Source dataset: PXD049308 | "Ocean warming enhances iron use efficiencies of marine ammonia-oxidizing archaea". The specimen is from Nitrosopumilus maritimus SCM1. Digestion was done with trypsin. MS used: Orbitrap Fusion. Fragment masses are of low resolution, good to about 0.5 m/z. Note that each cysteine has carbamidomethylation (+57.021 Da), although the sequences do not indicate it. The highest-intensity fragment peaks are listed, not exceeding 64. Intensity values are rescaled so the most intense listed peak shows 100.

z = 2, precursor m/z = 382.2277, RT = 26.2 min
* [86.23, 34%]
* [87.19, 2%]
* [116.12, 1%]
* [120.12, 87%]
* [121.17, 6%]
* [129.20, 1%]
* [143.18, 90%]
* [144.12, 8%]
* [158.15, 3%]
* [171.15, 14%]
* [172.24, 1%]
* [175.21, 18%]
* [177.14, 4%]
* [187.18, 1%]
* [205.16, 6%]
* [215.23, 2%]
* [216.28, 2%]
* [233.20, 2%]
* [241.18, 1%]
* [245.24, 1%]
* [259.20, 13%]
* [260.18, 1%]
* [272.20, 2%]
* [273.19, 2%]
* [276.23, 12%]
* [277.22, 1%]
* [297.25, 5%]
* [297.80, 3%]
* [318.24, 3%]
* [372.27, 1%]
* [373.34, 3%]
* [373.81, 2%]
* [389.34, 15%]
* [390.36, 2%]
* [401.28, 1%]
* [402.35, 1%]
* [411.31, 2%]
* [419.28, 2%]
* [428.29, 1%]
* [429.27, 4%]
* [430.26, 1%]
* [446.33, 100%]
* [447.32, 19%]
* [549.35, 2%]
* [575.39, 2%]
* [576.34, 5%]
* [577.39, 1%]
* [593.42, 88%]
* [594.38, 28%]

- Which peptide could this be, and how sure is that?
  GLFGITR
Confidence: 0.99

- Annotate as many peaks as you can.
  Imm-L/I (86.23); Imm-F (120.12); a2 (143.18); y1-NH3 (158.15); b2 (171.15); y1 (175.21); y2-NH3 (259.20); y2 (276.23); y5++ (297.25); b3 (318.24); precursor-H2O++ (373.34); y3 (389.34); y3 isotope (390.36); y4-NH3 (429.27); y4-NH3 isotope (430.26); y4 (446.33); y4 isotope (447.32); y5-NH3 (576.34); y5-NH3 isotope (577.39); y5 (593.42); y5 isotope (594.38)

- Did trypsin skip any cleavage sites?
  No.

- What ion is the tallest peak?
  Identity of m/z 446.33: y4 - the last 4 residues (GITR), charge 1+.

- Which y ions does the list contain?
  y1, y2, y3, y4 and y5.

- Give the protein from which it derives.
  Tetratricopeptide TPR_2 repeat protein (Nmar_0681, A9A488), residues 267 to 273.